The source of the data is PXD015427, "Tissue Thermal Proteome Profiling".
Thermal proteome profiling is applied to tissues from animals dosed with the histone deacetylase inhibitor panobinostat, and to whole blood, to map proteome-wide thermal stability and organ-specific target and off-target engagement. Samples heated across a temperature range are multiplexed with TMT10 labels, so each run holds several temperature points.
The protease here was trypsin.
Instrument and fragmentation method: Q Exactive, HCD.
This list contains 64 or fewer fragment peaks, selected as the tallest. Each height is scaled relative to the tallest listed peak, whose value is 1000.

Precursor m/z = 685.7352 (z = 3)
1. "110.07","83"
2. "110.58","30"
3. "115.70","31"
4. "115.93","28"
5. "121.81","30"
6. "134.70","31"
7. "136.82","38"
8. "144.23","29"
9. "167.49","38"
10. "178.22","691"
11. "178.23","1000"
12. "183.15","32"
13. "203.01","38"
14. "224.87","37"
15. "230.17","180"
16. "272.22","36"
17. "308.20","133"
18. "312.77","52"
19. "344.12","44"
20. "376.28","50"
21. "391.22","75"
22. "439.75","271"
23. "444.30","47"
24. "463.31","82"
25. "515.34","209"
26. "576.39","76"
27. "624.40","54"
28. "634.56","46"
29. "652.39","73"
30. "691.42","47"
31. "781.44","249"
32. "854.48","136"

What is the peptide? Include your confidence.
* (tmt)-LTAHEPPLLYDLSK(tmt) - near certain

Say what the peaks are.
439.75 b6^2, 781.44 b5, 515.34 b3, 230.17 tag ion, 854.48 y5, 308.20 int PPL, 110.07 immonium H, 463.31 y2, 576.39 y3, 391.22 b5^2, 652.39 b4, 624.40 a4, 376.28 y1, 444.30 b2, 691.42 y4